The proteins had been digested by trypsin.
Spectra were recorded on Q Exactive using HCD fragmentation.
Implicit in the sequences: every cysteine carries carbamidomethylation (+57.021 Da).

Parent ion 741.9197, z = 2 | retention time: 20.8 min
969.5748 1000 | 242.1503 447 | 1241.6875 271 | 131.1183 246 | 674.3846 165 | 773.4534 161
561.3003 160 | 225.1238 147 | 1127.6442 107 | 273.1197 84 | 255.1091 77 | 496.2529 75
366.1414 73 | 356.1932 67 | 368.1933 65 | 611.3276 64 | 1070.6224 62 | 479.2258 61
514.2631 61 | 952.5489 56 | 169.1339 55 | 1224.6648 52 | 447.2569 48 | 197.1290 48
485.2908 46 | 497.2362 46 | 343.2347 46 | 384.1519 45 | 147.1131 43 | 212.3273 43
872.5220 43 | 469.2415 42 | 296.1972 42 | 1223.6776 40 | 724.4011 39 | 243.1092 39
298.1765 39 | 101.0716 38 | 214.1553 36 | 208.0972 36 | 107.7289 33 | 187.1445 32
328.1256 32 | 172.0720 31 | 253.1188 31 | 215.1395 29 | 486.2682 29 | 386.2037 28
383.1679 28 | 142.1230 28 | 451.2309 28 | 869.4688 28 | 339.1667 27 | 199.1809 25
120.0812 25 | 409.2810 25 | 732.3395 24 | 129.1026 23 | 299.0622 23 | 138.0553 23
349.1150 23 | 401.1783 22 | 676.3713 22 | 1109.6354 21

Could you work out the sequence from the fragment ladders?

In neutral form, the 2+ precursor at m/z 741.9197 has a mass of 1481.825 Da.

The y ladder begins at 19.018 (water plus a proton) and is read from the C-terminus:
y1 147.1131: +128.0953 = K
y 447.2569: +300.1438 = a gap, not read here
y 561.3003: +114.0434 = N
y 674.3846: +113.0843 = L/I
y 773.4534: +99.0688 = V
y 872.5220: +99.0686 = V
y 969.5748: +97.0528 = P
y 1070.6224: +101.0476 = T
y 1127.6442: +57.0218 = G
y 1241.6875: +114.0433 = N
Last y ion to MH+: 241.14 = a gap that could be L/I + Q

The b series is read from the N-terminus and starts from a proton (1.007):
b2 242.1503: +241.1430 = a gap that could be L/I + Q
b3 356.1932: +114.0429 = N
b5 514.2631: +158.0699 = a gap that could be A + S, or G + T

Result: [241.1430]NGTPVVLN[300.1438]K, incomplete where a mass is shown. L = Leu or Ile.

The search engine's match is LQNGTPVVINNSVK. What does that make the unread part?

241.1430 Da is LQ, whose residues add up to 241.143.
300.1438 Da is NSV, whose residues add up to 300.143.
The whole peptide comes to 1481.820 Da, against 1481.825 measured.

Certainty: almost certain
Peak identities: 101.0716 -> Q immonium | 129.1026 -> y1-18 | 147.1131 -> y1 | 169.1339 -> int PV-28 | 172.0720 -> int NG | 197.1290 -> int PV | 214.1553 -> a2 | 225.1238 -> b2-17 | 242.1503 -> b2 | 243.1092 -> int QN | 255.1091 -> int NGT-18 | 273.1197 -> int NGT | 296.1972 -> int PVV | 298.1765 -> int TPV | 339.1667 -> b3-17 | 356.1932 -> b3 | 401.1783 -> int QNGT | 409.2810 -> int PVVI | 447.2569 -> y4 | 485.2908 -> y9^2 | 486.2682 -> a5 | 496.2529 -> b5-18 | 497.2362 -> b5-17 | 514.2631 -> b5 | 561.3003 -> y5 | 674.3846 -> y6 | 676.3713 -> y13-18^2 | 773.4534 -> y7 | 872.5220 -> y8 | 952.5489 -> y9-17 | 969.5748 -> y9 | 1070.6224 -> y10 | 1109.6354 -> y11-18 | 1127.6442 -> y11 | 1223.6776 -> y12-18 | 1224.6648 -> y12-17 | 1241.6875 -> y12